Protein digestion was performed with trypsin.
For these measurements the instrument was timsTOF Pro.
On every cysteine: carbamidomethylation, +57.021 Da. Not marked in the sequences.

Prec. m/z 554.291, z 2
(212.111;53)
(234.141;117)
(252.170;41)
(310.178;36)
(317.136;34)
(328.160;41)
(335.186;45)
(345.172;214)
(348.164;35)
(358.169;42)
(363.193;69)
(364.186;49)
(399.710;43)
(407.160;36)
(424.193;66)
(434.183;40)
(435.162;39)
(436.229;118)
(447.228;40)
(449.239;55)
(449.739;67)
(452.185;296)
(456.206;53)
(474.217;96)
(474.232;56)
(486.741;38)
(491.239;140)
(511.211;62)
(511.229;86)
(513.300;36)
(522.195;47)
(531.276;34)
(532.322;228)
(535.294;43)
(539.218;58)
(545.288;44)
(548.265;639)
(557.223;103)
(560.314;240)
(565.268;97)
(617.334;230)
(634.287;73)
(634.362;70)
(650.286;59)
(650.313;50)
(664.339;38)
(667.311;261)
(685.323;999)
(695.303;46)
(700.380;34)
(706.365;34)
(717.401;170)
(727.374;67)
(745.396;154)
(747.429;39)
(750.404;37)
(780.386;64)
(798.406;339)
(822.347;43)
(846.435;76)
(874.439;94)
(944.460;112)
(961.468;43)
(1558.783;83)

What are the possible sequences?
[Gln->pyro-Glu]-QVVLHGQESK (prob. 0.99)

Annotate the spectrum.
234.141	y2
310.178	b3
345.172	y3-H2O
363.193	y3
399.710	y7 2+
436.229	LHGQ internal
449.239	y8 2+
452.185	HGQE internal
474.217	y4-NH3
491.239	y4
532.322	a5
545.288	precursor-H2O 2+
548.265	y5
560.314	b5
617.334	b6
667.311	y6-H2O
685.323	y6
717.401	a7
727.374	b7-H2O
745.396	b7
780.386	y7-H2O
798.406	y7
874.439	b8
944.460	b9-NH3
961.468	b9

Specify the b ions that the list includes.
b3, b5, b6, b7, b8 and b9.

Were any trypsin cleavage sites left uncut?
It has none.